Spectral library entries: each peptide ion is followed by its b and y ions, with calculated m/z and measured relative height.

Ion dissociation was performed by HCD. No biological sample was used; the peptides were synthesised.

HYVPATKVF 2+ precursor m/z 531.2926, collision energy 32
[
166.086 Th, 17 [y1]
249.129 Th, 1 [b4(2+)]
265.155 Th, 22 [y2]
301.130 Th, 100 [b2]
331.697 Th, 2 [y6(2+)]
335.171 Th, 1 [b6(2+)]
393.250 Th, 12 [y3]
399.219 Th, 6 [b7(2+)]
400.198 Th, 90 [b3]
448.753 Th, 51 [b8(2+)]
494.297 Th, 7 [y4]
565.334 Th, 2 [y5]
568.288 Th, 27 [b5]
662.387 Th, 38 [y6]
669.336 Th, 55 [b6]
761.456 Th, 21 [y7]
797.430 Th, 24 [b7]
924.519 Th, 6 [y8]
]

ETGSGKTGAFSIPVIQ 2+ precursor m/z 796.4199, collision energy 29
[
147.076 Th, 38 [y1]
231.098 Th, 2 [b2]
260.160 Th, 76 [y2]
288.119 Th, 1 [b3]
359.229 Th, 2 [y3]
375.151 Th, 1 [b4]
432.173 Th, 1 [b5]
456.282 Th, 100 [y4]
468.725 Th, 1 [b10(2+)]
512.241 Th, 3 [b11(2+)]
560.267 Th, 5 [b6]
568.783 Th, 3 [b12(2+)]
569.366 Th, 2 [y5]
617.309 Th, 4 [b13(2+)]
656.398 Th, 1 [y6]
661.315 Th, 2 [b7]
666.843 Th, 2 [b14(2+)]
681.375 Th, 1 [y14(2+)]
718.337 Th, 1 [b8]
723.385 Th, 1 [b15(2+)]
789.374 Th, 3 [b9]
936.442 Th, 4 [b10]
1023.474 Th, 6 [b11]
1136.558 Th, 29 [b12]
1217.689 Th, 1 [y12]
1233.611 Th, 1 [b13]
1332.679 Th, 8 [b14]
1361.742 Th, 1 [y14]
1445.763 Th, 3 [b15]
]

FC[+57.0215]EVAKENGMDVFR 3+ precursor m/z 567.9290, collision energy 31
[
175.119 Th, 21 [y1]
308.106 Th, 53 [b2]
322.187 Th, 15 [y2]
421.256 Th, 29 [y3]
437.149 Th, 18 [b3]
536.283 Th, 44 [y4]
548.266 Th, 47 [y9(2+)]
583.785 Th, 69 [y10(2+)]
607.254 Th, 2 [b5]
633.319 Th, 56 [y11(2+)]
667.323 Th, 11 [y5]
697.840 Th, 100 [y12(2+)]
724.345 Th, 31 [y6]
777.856 Th, 75 [y13(2+)]
838.388 Th, 41 [y7]
967.430 Th, 63 [y8]
1095.525 Th, 17 [y9]
1166.562 Th, 18 [y10]
]

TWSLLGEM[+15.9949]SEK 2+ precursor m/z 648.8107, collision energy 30
[
147.113 Th, 3 [y1]
276.155 Th, 2 [y2]
288.134 Th, 63 [b2]
363.187 Th, 6 [y3]
375.166 Th, 18 [b3]
405.189 Th, 2 [y7(2+)]
488.250 Th, 4 [b4]
505.247 Th, 1 [y9(2+)]
510.223 Th, 8 [y4]
598.287 Th, 1 [y10(2+)]
601.334 Th, 2 [b5]
639.265 Th, 5 [y5]
696.287 Th, 66 [y6]
809.371 Th, 45 [y7]
922.455 Th, 21 [y8]
1009.487 Th, 100 [y9]
1195.566 Th, 1 [y10]
]

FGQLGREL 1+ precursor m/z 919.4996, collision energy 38
[
205.097 Th, 21 [b2]
333.156 Th, 100 [b3]
417.246 Th, 5 [y3]
446.240 Th, 10 [b4]
474.267 Th, 11 [y4]
587.351 Th, 8 [y5]
659.362 Th, 25 [b6]
]